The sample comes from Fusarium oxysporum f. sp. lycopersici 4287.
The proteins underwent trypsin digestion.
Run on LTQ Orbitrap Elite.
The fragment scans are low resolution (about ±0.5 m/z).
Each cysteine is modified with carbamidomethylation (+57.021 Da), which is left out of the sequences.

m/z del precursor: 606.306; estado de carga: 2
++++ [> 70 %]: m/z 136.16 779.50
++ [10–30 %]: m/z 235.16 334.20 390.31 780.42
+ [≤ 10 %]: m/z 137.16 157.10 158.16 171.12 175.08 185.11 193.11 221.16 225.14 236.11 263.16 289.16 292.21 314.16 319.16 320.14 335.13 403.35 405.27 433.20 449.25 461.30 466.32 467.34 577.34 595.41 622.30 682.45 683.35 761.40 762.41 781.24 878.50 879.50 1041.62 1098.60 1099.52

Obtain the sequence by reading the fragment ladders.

For precursor m/z 606.306 and charge 2+: neutral mass 1210.597 Da.

y series from the C-terminal end, starting value H2O + H+ (19.018):
y1 175.08: +156.06 = R
y? 466.32: +291.24 = maybe C(+57.02) + M, or K/Q + Y; order not shown
y? 595.41: +129.09 = E
y? 682.45: +87.04 = S
y? 779.50: +97.05 = P
y? 878.50: +99.00 = V
y? 1098.60: +220.10 = maybe G + Y; order not shown
MH+ minus the last y ion: 113.00 = L/I

Stepping through the b ions from the N-terminus, beginning from a proton (1.007):
b2 171.12: +170.11 = maybe A + V, or G + L/I; order not shown
b3 334.20: +163.08 = Y
b4 433.20: +99.00 = V

From b 171.12, y 1098.60 and the neutral mass: 57.11 = G

Together the steps give LGYVPSE[gap 291.24]R, with each open stretch written as its mass. L = Leu or Ile.

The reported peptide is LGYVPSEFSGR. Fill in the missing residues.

FSG weighs 291.122, for the gap of 291.24.
Total: 1210.598 Da calculated, 1210.597 Da from the precursor.

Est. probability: 99%
Explained peaks: 136.16 = immonium Y; 171.12 = b2; 175.08 = y1; 289.16 = y5-H2O++; 334.20 = b3; 390.31 = y7++; 405.27 = a4; 433.20 = b4; 466.32 = y4; 467.34 = y4 M+1; 595.41 = y5; 682.45 = y6; 683.35 = y6 M+1; 761.40 = y7-H2O; 779.50 = y7; 780.42 = y7 M+1; 878.50 = y8; 879.50 = y8 M+1; 1098.60 = y10; 1099.52 = y10 M+1